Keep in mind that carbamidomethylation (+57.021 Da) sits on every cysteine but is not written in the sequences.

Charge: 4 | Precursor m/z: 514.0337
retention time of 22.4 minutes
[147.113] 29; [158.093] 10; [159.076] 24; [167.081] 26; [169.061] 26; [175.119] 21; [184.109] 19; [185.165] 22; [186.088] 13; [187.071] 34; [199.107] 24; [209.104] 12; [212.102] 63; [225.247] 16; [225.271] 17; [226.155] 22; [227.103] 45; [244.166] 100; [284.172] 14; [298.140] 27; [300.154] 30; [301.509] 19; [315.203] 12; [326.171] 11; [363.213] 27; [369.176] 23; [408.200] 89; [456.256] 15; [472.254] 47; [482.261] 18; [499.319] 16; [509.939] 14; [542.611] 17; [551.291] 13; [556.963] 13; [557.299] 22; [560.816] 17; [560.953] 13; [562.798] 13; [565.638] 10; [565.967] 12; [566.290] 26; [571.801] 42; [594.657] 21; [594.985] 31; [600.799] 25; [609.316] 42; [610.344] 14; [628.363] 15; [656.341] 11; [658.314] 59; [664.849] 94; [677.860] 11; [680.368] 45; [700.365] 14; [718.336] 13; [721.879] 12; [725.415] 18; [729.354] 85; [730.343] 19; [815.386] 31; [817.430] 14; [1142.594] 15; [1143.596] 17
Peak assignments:
y2 244.17
b12++ 664.85
b8++ 472.25
internal-VAE 300.15
y1 147.11
internal-PEA 298.14
y7++ 363.21
b16+++ 566.29
b11++ 600.80
internal-PEAA 369.18
y2-H2O 226.16
y7 725.42
internal-PEAAL 482.26
b15+++ 542.61
b10 1143.60
y5 499.32
b4 456.26
y6 628.36
y6-H2O 610.34
b12-NH3++ 656.34
Proposed peptide: RVAEETTRAEGKPEAALPK
Confidence: 99%
Alternative assignments: none found
Modifications: none; Formula: C87H149N27O30; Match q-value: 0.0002; Source protein: Elongation factor Ts (tsf, A0ABY6ICE8); Protein positions: 211-229; Species: Streptomyces peucetius; Observed mass: 2052.106 Da

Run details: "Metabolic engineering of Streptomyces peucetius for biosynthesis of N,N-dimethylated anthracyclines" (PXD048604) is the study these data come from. The sample was prepared from Streptomyces peucetius subsp. caesius. Cleaved with trypsin. Instrument = Q Exactive HF; fragmentation = HCD.